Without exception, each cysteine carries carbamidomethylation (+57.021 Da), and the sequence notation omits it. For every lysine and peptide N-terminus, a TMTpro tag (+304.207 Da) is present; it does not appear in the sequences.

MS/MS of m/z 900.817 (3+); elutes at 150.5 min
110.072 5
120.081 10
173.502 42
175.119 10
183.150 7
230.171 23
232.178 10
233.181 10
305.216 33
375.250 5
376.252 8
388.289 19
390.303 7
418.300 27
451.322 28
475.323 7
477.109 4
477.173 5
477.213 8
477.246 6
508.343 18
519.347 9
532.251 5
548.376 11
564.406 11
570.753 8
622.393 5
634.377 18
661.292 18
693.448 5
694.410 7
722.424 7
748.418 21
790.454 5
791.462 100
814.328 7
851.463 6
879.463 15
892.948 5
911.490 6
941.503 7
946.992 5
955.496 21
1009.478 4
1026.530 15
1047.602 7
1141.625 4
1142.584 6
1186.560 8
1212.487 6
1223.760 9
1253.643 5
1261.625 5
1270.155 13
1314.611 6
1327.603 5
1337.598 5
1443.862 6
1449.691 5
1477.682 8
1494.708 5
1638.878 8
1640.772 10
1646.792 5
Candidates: {"ITDNMFCAGYKPGEGK": "99%"}
PTMs: only the fixed ones | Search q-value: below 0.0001 | Order taken from the database: G13-E14
Fragment ions:
- immonium F, 120.081
- cleaved tag, 305.216
- a1, 390.303
- b1, 418.300
- y1, 451.322
- y2, 508.343
- b2, 519.347
- b3, 634.377
- y4, 694.410
- y8++, 722.424
- b4, 748.418
- y5, 791.462
- a5, 851.463
- b5, 879.463
- y11++, 911.490
- b11-NH3++, 946.992
- b11++, 955.496
- b6, 1026.530
- b7, 1186.560
- y6, 1223.760
- b9, 1314.611
- y8, 1443.862
- a10, 1449.691
- b10, 1477.682
Another precursor seems to contribute: AVFQYIDENQDR (2+, m/z 901.45): y1 175.119, b2 475.323, y4 532.251, b3 622.393, y5 661.292, b7 1141.625, y10 1327.603

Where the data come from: Sample species: Mus musculus. Proteins were digested with trypsin. MS instrument: Orbitrap Fusion | fragmentation: HCD.